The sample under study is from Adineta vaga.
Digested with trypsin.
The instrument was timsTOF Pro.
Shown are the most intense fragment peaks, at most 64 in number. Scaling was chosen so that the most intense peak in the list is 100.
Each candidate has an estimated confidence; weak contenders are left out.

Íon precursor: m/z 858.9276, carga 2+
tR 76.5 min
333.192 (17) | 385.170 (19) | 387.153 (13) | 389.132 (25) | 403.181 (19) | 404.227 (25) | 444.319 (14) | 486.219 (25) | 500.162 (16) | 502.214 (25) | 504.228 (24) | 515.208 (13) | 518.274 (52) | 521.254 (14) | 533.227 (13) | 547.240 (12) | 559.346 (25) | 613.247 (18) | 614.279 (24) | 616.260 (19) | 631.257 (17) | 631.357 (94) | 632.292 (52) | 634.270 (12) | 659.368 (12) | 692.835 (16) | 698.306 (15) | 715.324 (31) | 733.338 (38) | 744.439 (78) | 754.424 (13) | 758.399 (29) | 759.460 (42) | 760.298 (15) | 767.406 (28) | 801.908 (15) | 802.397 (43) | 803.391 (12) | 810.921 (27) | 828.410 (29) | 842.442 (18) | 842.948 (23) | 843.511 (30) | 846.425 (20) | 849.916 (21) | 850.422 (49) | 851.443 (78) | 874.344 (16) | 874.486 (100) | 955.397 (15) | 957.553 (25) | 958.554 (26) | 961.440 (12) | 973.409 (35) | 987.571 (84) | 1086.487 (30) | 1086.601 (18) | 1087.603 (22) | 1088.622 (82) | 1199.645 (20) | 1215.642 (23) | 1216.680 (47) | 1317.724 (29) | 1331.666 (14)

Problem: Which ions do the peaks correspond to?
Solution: 333.192 (y2) | 404.227 (y3) | 518.274 (y4) | 631.357 (y5) | 744.439 (y6) | 843.511 (y7) | 957.553 (y8) | 1086.601 (y9) | 1215.642 (y10) | 502.214 (b5) | 631.257 (b6) | 760.298 (b7) | 874.344 (b8) | 973.409 (b9) | 1086.487 (b10) | 613.247 (b6-H2O) | 955.397 (b9-H2O) | 849.916 (p-H2O++) | 850.422 (p-NH3++) | 389.132 (internal N(+0.98)GTD) | 958.554 (y8 isotope) | 1087.603 (y9 isotope)

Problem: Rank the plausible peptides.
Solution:
1. LN(+0.98)GTDEENVILNAWK (strong)